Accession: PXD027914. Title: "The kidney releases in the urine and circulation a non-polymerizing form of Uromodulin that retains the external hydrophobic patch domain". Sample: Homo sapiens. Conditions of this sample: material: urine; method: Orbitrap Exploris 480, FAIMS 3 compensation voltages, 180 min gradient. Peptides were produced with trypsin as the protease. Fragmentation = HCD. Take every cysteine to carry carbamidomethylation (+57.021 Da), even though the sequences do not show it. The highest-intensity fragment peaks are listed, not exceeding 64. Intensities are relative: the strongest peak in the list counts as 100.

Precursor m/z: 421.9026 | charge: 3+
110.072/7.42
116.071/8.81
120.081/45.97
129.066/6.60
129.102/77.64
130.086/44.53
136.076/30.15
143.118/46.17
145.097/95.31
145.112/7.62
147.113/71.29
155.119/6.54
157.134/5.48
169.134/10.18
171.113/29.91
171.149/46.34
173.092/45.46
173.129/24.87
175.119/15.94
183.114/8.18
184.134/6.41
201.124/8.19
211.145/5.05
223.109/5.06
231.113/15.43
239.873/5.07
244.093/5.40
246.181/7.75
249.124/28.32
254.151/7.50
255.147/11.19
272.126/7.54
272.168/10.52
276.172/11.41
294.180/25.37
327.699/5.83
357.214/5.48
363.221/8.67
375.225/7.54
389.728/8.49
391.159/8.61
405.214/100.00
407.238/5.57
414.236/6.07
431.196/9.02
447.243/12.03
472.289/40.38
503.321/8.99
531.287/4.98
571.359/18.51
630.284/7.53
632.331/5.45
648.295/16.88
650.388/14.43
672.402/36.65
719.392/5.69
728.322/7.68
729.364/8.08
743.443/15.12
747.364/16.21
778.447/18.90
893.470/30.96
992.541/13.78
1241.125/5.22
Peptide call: TAVVDGAFKEVK, 0.99
Modifications: none; Calculated monoisotopic mass: 1262.6871 Da; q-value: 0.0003; Source protein: Peroxiredoxin-2 (PRDX2, P32119); Organism: Homo sapiens; Precursor neutral mass: 1262.686 Da
Labelled peaks: [(405.214, "int(FKE)"), (145.097, "a2"), (129.102, "y1-H2O"), (147.113, "y1"), (120.081, "imm F"), (173.092, "b2"), (130.086, "y1-NH3"), (893.470, "y8"), (778.447, "y7"), (650.388, "y5"), (992.541, "y9"), (447.243, "y8++"), (503.321, "y4"), (391.159, "int(DGAF)"), (389.728, "y7++"), (246.181, "y2"), (272.126, "int(VDG)"), (375.225, "y3"), (254.151, "b3-H2O"), (357.214, "y3-H2O"), (244.093, "int(DGA)")]